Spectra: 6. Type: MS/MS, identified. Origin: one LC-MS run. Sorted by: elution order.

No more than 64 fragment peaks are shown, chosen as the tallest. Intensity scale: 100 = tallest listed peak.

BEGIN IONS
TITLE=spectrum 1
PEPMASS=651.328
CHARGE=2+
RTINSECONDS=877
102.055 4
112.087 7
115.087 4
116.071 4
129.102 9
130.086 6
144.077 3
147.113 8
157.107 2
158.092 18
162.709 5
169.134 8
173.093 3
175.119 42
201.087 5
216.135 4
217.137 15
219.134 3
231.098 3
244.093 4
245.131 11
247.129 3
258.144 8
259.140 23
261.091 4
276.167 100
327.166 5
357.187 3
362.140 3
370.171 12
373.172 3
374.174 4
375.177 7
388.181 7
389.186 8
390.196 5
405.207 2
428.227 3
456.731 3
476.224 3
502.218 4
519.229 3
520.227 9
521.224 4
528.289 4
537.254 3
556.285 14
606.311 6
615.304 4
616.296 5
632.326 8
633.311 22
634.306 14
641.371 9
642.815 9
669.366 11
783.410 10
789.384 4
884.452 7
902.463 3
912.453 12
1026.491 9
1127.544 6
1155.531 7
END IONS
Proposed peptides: {"RAEAQINENEK": 0.99}
Bond coverage: 8 of 10
Assignments: 147.113 -> y1+ +K, 390.196 -> y3+ +NE, 357.187 -> b3+ +RAE, 428.227 -> b4+ +A, 556.285 -> b5+ +Q, 669.366 -> b6+ +I, 783.410 -> b7+ +N, 912.453 -> b8+ +E, 456.731 -> b8++, 1026.491 -> b9+ +N, 1155.531 -> b10+ +E, 129.102 -> y1-H2O+, 130.086 -> y1-NH3+, 258.144 -> y2-H2O+, 373.172 -> y3-NH3+, 502.218 -> y4-NH3+, 1127.544 -> y10-H2O+, 528.289 -> a5+, 641.371 -> a6+, 884.452 -> a8+, 642.815 -> p-NH3++, 102.055 -> imm(E), 112.087 -> imm(R-NH3)

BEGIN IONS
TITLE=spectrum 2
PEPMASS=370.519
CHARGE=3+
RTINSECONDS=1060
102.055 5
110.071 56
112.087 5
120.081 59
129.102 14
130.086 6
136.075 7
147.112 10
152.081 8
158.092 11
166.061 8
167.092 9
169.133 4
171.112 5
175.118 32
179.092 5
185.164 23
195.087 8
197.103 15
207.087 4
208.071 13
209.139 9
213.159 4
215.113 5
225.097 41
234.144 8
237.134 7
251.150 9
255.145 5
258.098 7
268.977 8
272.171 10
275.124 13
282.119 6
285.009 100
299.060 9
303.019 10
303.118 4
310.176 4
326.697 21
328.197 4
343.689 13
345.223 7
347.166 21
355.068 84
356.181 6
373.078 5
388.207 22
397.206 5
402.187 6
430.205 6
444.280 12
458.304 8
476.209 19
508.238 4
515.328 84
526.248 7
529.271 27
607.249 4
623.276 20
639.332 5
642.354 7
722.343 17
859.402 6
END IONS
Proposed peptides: {"IHHVFEGDR": 0.99}
Bond coverage: 6 of 8
Assignments: 175.118 -> y1+ +R, 347.166 -> y3+ +GD, 476.209 -> y4+ +E, 623.276 -> y5+ +F, 722.343 -> y6+ +V, 859.402 -> y7+ +H, 430.205 -> y7++, 251.150 -> b2+ +IH, 388.207 -> b3+ +H, 158.092 -> y1-NH3+, 102.055 -> imm(E), 110.071 -> imm(H), 112.087 -> imm(R-NH3), 120.081 -> imm(F)
Probably co-isolated: SHGLIGR/2 at m/z 370.21, with 225.097 -> b2+, 282.119 -> b3+, 345.223 -> y3+, 458.304 -> y4+, 515.328 -> y5+

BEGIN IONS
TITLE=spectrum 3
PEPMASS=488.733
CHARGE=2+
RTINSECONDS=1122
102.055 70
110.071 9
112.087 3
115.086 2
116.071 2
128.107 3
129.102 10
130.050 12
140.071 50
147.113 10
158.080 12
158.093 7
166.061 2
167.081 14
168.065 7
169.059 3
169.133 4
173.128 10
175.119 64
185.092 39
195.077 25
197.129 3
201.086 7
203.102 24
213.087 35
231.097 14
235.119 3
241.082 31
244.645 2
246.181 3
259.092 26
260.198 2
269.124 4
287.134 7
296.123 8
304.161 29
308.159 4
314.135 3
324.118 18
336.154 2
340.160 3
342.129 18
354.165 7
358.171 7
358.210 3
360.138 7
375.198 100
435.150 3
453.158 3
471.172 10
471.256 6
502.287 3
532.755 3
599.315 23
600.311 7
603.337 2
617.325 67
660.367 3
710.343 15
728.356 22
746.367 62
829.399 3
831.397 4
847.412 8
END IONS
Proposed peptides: {"ETEELAER": 0.99}
Bond coverage: 7 of 7
Assignments: 175.119 -> y1+ +R, 304.161 -> y2+ +E, 375.198 -> y3+ +A, 244.645 -> y4++ +L, 617.325 -> y5+ +E, 746.367 -> y6+ +E, 847.412 -> y7+ +T, 231.097 -> b2+ +ET, 360.138 -> b3+ +E, 158.093 -> y1-NH3+, 287.134 -> y2-NH3+, 358.171 -> y3-NH3+, 471.256 -> y4-NH3+, 599.315 -> y5-H2O+, 728.356 -> y6-H2O+, 829.399 -> y7-H2O+, 213.087 -> b2-H2O+, 342.129 -> b3-H2O+, 471.172 -> b4-H2O+, 102.055 -> a1+, 203.102 -> a2+, 201.086 -> internal-AE, 241.082 -> internal-EE-H2O, 259.092 -> internal-EE, 112.087 -> imm(R-NH3)

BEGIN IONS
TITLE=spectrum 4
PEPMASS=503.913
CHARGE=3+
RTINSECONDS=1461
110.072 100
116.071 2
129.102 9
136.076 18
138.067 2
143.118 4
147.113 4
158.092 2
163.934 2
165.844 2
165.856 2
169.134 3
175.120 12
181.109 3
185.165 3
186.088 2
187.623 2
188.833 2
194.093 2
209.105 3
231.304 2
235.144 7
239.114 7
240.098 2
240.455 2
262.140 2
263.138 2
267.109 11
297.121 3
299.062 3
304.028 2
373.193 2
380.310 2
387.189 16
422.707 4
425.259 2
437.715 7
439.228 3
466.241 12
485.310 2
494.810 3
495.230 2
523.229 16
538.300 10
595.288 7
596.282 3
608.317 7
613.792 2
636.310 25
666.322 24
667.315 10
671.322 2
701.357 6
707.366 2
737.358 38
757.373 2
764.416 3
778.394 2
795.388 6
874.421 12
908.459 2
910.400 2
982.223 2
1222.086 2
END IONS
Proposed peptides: {"HEQGAIHAAEGYAR": 0.99}
Bond coverage: 8 of 13
Assignments: 175.120 -> y1+ +R, 466.241 -> y4+ +GYA, 595.288 -> y5+ +E, 666.322 -> y6+ +A, 737.358 -> y7+ +A, 874.421 -> y8+ +H, 437.715 -> y8++, 267.109 -> b2+ +HE, 523.229 -> b5+ +QGA, 636.310 -> b6+ +I, 387.189 -> b7++ +H, 422.707 -> b8++ +A, 158.092 -> y1-NH3+, 239.114 -> a2+, 495.230 -> a5+, 608.317 -> a6+, 181.109 -> internal-HA-CO, 186.088 -> internal-QG, 209.105 -> internal-HA, 110.072 -> imm(H), 136.076 -> imm(Y)

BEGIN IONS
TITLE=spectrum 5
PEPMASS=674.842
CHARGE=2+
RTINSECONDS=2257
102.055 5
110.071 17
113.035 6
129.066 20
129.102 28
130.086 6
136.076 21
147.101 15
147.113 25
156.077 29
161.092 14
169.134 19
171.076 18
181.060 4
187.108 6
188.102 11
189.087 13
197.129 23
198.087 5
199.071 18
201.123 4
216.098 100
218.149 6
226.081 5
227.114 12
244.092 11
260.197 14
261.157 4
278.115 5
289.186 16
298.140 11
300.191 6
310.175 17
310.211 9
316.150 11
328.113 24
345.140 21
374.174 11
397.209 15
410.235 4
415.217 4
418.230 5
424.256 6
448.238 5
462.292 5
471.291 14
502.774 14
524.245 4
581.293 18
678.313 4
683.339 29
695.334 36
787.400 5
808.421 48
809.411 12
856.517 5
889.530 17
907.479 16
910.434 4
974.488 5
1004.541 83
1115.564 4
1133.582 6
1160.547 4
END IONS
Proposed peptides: {"TNEIKEENMLK": 0.90}
Bond coverage: 4 of 10
Assignments: 147.113 -> y1+ +K, 260.197 -> y2+ +L, 1004.541 -> y8+, 502.774 -> y8++, 1133.582 -> y9+ +E, 216.098 -> b2+ +TN, 345.140 -> b3+ +E, 129.102 -> y1-H2O+, 130.086 -> y1-NH3+, 1115.564 -> y9-H2O+, 198.087 -> b2-H2O+, 199.071 -> b2-NH3+, 328.113 -> b3-NH3+, 188.102 -> a2+, 102.055 -> imm(E)

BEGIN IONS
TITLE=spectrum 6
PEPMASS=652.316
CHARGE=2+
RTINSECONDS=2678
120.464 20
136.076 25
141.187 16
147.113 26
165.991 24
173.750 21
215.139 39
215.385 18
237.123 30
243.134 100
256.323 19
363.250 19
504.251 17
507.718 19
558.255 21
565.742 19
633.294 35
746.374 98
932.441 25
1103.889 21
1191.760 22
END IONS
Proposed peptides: {"LEEWIEQSNR": 0.99}
Bond coverage: 4 of 9
Assignments: 504.251 -> y4+, 633.294 -> y5+ +E, 746.374 -> y6+ +I, 243.134 -> b2+ +LE, 558.255 -> b4+ +EW, 215.139 -> a2+

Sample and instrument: Sample from Bacillus amyloliquefaciens. Enzymatic digestion was performed using trypsin. Instrument | Q Exactive.